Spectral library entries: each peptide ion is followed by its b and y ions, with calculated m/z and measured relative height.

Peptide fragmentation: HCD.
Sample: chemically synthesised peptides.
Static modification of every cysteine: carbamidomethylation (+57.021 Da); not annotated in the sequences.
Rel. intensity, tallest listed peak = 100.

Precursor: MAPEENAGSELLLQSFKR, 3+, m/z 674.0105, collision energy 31
175.119 55 y1+
203.085 27 b2+
303.214 5 y2+
389.732 18 y6++
446.274 14 y7++
450.282 14 y3+
502.816 14 y8++
537.314 50 y4+
610.854 9 y10++
639.364 27 y11++
665.373 95 y5+
674.883 14 y12++
731.904 27 y13++
778.457 100 y6+
796.426 64 y14++
860.947 73 y15++
891.541 59 y7+
909.473 95 y16++
944.992 23 y17++
1004.625 18 y8+
1133.668 9 y9+
1220.700 14 y10+
1277.721 27 y11+
1348.758 14 y12+

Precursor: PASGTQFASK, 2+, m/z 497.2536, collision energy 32
147.113 13 y1+
169.097 51 b2+
234.145 15 y2+
256.129 10 b3+
305.182 11 y3+
313.151 2 b4+
413.209 1 y8++
414.198 2 b5+
452.250 15 y4+
542.257 6 b6+
580.309 5 y5+
681.357 5 y6+
689.325 4 b7+
738.378 18 y7+
760.362 2 b8+
825.410 100 y8+
847.394 1 b9+
896.447 66 y9+

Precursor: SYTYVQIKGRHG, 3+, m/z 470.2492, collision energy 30
213.098 3 y2+
251.103 16 b2+
352.150 3 b3+
369.199 2 y3+
398.233 8 y7++
426.221 18 y4+
447.767 29 y8++
520.774 2 b9++
529.299 23 y9++
554.316 23 y5+
579.823 100 y10++
661.354 7 y11++
667.400 19 y6+
795.458 16 y7+
894.527 7 y8+

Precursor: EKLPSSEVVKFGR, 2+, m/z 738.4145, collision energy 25
175.119 2 y1+
232.140 3 y2+
258.145 15 b2+
353.224 12 y6++
371.229 63 b3+
379.209 4 y3+
507.304 4 y4+
553.304 40 y10++
606.372 3 y5+
609.846 37 y11++
673.893 8 y12++
705.441 4 y6+
834.483 3 y7+
921.515 4 y8+
969.525 1 b9+
1008.547 4 y9+
1097.620 1 b10+
1105.600 100 y10+
1218.684 11 y11+

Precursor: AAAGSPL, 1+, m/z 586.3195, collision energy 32
143.081 5 b2+
214.119 3 b3+
229.155 100 y2+
271.140 3 b4+
316.187 8 y3+
358.172 9 b5+

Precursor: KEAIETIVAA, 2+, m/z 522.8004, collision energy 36
161.092 79 y2+
258.145 8 b2+
260.160 6 y3+
329.182 7 b3+
336.682 3 b6++
442.266 14 b4+
571.309 19 b5+
672.356 85 b6+
785.440 100 b7+
884.509 24 b8+